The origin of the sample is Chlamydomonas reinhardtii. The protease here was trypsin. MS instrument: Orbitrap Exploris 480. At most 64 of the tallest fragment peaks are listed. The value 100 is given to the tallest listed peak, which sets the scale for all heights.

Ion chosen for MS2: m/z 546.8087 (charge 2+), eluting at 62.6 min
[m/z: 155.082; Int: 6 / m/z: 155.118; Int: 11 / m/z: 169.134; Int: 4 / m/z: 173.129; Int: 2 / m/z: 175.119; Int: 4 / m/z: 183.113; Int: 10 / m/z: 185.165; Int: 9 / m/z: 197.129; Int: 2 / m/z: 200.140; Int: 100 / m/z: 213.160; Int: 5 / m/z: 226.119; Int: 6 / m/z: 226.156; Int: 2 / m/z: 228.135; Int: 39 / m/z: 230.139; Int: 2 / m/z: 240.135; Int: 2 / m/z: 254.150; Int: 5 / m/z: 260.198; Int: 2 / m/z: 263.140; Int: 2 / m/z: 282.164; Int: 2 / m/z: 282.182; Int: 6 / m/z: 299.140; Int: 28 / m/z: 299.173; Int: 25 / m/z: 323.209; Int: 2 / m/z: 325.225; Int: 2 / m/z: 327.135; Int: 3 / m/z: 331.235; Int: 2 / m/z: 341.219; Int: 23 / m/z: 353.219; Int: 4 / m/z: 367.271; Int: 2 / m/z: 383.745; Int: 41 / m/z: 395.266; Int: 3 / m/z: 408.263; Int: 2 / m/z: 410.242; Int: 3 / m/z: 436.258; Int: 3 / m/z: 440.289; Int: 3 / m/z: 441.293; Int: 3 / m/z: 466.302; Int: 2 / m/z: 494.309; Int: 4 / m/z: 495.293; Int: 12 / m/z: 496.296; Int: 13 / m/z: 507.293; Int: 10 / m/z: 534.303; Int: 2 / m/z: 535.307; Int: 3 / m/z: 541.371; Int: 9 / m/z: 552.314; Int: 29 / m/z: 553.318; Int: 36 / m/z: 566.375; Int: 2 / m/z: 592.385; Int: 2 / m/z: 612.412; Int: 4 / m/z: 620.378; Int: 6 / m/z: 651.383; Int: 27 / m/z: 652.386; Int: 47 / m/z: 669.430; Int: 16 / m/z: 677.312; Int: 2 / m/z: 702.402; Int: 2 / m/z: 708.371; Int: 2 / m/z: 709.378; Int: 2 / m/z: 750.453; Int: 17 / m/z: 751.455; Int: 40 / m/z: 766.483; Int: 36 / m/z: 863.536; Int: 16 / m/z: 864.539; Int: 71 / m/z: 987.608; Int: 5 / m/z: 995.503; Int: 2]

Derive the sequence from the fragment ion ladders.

The precursor sits at m/z 546.8087 with charge 2+, so the neutral mass is 1091.603 Da.

y ladder (C-terminus first), start = water + proton (19.018):
y2 260.198: +241.180 = possibly K + L/I
y3 331.235: +71.037 = A
y5 541.371: +210.136 = possibly L/I + P
y6 612.412: +71.041 = A
y7 669.430: +57.018 = G
y8 766.483: +97.053 = P
Delta (MH+ - last y): 326.13 = maybe Y + Y

From these steps alone: [326.13]PGA[210.136]A[241.180].

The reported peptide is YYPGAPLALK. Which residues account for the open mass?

326.13 = YY (calculated 326.127)
210.136 = PL (calculated 210.137)
241.180 = LK (calculated 241.179)
Whole peptide: calculated 1091.602 Da, measured 1091.603.

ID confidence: 99%
Marked peaks: y2 (260.198); a2 (299.140); b2 (327.135); y3 (331.235); y8 2+ (383.745); y5 (541.371); y6 (612.412); y7 (669.430); y8 (766.483)